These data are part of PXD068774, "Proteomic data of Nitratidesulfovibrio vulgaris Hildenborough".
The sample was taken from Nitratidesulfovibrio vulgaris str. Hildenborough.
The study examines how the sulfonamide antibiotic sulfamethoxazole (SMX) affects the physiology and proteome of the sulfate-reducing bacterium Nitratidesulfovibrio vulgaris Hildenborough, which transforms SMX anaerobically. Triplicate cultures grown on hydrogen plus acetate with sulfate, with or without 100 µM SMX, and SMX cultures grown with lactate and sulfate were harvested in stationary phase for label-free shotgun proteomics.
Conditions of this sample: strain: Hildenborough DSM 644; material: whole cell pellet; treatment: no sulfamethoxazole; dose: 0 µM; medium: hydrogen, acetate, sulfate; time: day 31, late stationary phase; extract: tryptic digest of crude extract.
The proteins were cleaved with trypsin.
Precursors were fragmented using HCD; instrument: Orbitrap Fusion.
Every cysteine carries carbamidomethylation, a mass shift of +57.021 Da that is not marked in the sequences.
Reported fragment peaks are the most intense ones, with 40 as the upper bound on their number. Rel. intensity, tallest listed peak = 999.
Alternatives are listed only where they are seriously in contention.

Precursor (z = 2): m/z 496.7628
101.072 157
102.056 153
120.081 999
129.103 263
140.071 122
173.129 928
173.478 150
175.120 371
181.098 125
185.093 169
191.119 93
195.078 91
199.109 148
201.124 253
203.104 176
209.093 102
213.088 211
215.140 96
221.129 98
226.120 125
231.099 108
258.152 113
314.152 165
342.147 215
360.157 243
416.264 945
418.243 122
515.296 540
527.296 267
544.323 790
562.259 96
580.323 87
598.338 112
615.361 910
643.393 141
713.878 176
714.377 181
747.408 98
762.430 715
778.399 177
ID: ETFAQGALR
Estimated probability: 99%
Elemental formula: C43H69N13O14
Intensity explained: 56%
Backbone bonds with an ion: 5 of 8
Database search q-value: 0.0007
Organism: Nitratidesulfovibrio vulgaris
Order not fixed by the main ion series: E1-T2, G6-L8
Annotated peaks:
y1	175.12
y4	416.26
y5	544.32
y6	615.36
y7	762.43
b2	231.10
y5-NH3	527.30
y6-NH3	598.34
b2-H2O	213.09
b3-H2O	360.16
a1	102.06
a2	203.10
imm. Q	101.07
imm. F	120.08